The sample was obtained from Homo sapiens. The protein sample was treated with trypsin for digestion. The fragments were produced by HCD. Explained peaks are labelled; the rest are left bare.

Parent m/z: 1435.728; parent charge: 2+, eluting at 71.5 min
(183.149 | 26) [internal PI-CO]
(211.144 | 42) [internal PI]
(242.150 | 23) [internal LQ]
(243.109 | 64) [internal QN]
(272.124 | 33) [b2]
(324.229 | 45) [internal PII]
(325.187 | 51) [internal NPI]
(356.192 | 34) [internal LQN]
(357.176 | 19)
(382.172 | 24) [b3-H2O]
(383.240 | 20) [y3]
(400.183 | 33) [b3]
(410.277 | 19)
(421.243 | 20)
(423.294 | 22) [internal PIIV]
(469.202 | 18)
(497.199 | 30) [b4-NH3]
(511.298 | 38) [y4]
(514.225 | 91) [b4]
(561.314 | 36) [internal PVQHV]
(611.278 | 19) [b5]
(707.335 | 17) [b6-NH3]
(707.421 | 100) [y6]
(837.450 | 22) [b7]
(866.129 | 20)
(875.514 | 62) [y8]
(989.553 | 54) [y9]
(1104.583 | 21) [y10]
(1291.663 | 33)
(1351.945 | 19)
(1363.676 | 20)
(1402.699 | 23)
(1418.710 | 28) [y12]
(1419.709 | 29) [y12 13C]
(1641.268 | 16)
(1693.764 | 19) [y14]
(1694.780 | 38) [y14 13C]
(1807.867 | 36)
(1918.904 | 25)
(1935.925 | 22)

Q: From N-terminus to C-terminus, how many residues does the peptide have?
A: It has 24 residues.

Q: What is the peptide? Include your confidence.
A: (+43.01)-DLQNPIIVQLC(+57.02)DQWDNPAPVQHVK
Conf.: 90%

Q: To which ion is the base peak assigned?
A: The annotation at m/z 707.421 is y6, which stands for the last 6 residues (PVQHVK), charge 1+.

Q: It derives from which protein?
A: Structural maintenance of chromosomes flexible hinge domain-containing protein 1 (SMCHD1, A6NHR9), residues 1276 to 1299.

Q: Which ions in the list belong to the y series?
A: y3, y4, y6, y8, y9, y10, y12 and y14.

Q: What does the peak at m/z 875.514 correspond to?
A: Peak at m/z 875.514, assigned y8: the last 8 residues (PAPVQHVK), charge 1+.